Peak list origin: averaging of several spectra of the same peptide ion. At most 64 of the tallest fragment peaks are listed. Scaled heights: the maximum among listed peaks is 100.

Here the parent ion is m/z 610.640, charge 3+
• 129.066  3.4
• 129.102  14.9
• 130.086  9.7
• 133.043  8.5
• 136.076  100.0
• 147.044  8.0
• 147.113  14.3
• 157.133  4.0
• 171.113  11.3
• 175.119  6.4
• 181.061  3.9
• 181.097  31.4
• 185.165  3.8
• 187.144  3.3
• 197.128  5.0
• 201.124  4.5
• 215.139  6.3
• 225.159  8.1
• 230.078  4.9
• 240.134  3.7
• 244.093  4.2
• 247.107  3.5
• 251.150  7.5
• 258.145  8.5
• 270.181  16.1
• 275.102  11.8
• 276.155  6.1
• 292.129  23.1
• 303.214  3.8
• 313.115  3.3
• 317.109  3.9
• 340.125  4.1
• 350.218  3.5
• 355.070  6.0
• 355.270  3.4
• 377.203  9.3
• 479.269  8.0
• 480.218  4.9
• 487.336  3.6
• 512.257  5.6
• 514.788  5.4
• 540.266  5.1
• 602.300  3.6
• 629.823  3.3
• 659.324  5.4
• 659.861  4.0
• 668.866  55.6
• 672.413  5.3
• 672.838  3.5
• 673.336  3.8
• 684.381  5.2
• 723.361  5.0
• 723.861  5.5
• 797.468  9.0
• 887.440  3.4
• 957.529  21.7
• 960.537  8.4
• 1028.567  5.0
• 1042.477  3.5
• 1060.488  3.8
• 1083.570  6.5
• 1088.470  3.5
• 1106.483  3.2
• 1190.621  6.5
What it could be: {"YQSDPRPVYALYTEK": "99%"}
Chemical formula: C84H124N20O26 | Share of listed intensity explained: 48% | Backbone bonds with an ion: 7 of 14
Interpreted peaks: 147.113 = y1, 276.155 = y2, 377.203 = y3, 540.266 = y4, 1083.570 = y9, 668.866 = y11++, 292.129 = b2, 129.102 = y1-H2O, 130.086 = y1-NH3, 258.145 = y2-H2O, 659.861 = y11-H2O++, 275.102 = b2-NH3, 197.128 = internal PV, 684.381 = internal PRPVYA, 136.076 = Imm-Y

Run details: The biological source of the sample is Escherichia coli. Fragmentation type: HCD.